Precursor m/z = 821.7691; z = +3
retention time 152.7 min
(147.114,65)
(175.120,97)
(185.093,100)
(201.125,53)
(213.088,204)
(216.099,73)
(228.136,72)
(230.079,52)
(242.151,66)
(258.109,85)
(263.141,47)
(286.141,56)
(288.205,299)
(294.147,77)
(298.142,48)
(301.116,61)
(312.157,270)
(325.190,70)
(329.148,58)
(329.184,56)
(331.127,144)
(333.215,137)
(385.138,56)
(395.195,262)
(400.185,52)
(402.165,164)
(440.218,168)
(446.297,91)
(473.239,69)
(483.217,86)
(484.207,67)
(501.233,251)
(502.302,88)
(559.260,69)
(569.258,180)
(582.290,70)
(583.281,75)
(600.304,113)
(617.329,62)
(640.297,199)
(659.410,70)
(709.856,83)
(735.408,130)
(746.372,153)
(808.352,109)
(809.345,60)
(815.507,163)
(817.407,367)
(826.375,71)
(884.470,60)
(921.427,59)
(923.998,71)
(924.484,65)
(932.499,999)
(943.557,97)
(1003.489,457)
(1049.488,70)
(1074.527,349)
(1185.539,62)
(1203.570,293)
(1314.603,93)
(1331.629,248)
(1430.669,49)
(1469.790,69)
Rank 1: TNDAVVPPAEPNSDLQGVNVISVK
Assignment confidence: 99%
Modified residues: none
Calculated monoisotopic mass: 2462.2653 Da
Mass error: +8.2 ppm
Share of listed intensity explained: 45%
Organism: Homo sapiens
Measured neutral mass: 2462.285 Da
Explained peaks:
* 932.50 = y18^2+
* 1074.53 = b11-NH3
* 395.20 = internal PPAE
* 501.23 = b5
* 402.17 = b4
* 815.51 = y8
* 331.13 = b3
* 333.22 = y3
* 735.41 = y14^2+
* 600.30 = b6
* 943.56 = y9
* 446.30 = y4
* 483.22 = b5-H2O
* 583.28 = b6-NH3
* 216.10 = b2
* 924.00 = y18-NH3^2+
* 659.41 = y6
* 582.29 = b6-H2O
* 1469.79 = y14
* 473.24 = a5
* 484.21 = b5-NH3
* 147.11 = y1
* 301.12 = internal NDA
* 286.14 = internal DAV
* 385.14 = b4-NH3
* 400.19 = internal NDAV
* 298.14 = internal PAE

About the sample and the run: Sample organism: Homo sapiens. Conditions of this sample: method: Q Exactive, LC-MS/MS. Ions fragmented via HCD.